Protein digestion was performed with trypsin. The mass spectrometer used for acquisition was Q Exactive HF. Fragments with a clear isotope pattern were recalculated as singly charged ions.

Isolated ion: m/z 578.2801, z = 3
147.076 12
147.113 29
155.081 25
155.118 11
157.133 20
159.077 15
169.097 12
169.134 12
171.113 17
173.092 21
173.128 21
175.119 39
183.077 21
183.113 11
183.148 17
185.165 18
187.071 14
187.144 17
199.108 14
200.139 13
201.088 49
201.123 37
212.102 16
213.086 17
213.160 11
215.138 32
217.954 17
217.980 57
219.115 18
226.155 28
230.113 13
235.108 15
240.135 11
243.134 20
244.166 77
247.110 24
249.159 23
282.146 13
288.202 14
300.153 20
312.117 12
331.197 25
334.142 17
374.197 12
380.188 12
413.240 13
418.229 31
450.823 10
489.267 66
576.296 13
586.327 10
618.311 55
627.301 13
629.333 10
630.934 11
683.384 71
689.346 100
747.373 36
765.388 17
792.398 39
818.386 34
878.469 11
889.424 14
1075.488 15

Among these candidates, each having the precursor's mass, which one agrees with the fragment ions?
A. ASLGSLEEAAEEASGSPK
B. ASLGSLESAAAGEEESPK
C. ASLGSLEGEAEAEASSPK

C. Tally of matched b and y ions: 5 for A, 5 for B and 11 for C.

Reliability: 0.99
Explained peaks: {"y1": 147.113, "b2": 159.077, "y2-H2O": 226.155, "y2": 244.166, "int. LEG-H2O": 282.146, "int. LEG": 300.153, "y3": 331.197, "y4": 418.229, "y5": 489.267, "y6": 618.311, "y7": 689.346, "y8": 818.386, "y9": 889.424, "y11": 1075.488}